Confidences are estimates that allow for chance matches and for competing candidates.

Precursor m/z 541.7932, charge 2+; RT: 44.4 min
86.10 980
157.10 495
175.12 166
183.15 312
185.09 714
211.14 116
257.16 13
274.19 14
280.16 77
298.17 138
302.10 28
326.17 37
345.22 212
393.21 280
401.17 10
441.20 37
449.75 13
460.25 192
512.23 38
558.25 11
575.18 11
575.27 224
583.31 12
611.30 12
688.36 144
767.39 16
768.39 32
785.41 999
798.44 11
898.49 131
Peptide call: SPLPIDDAVR
Estimated confidence: confident
Matched intensity: 99%; Bond coverage: 8 of 9; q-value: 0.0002; Protein: Putative Response regulator with HD domain (NITMOv2_1447, A0A0K2GAG8); Location: 327-336; Observed mass: 1081.572 Da
Explained peaks: imm. L/I 86.10 | a2 157.10 | y1 175.12 | internal-PL-CO 183.15 | b2 185.09 | internal-PL 211.14 | y2-NH3 257.16 | y2 274.19 | b3-H2O 280.16 | b3 298.17 | internal-DDA 302.10 | internal-PID 326.17 | y3 345.22 | y7²⁺ 393.21 | internal-DDAV 401.17 | internal-PIDD 441.20 | y8²⁺ 449.75 | y4 460.25 | internal-PIDDA 512.23 | y5-NH3 558.25 | y5 575.27 | internal-PIDDAV 611.30 | y6 688.36 | y7-H2O 767.39 | y7-NH3 768.39 | y7 785.41 | y8 898.49

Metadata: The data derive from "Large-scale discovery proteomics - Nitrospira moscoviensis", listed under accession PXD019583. The biological material was derived from Nitrospira moscoviensis. Recorded for this sample: run type: fraction series; strain: M-1; genome: NZ_CP011801.1; material: cells; medium: NOB mineral salts medium with nitrite; setting: membrane bioreactor, steady state; extract: soluble protein fraction, high pH reversed-phase fractionated; fraction: high pH fraction 2. Cleavage enzyme: trypsin. Data acquired on Q Exactive.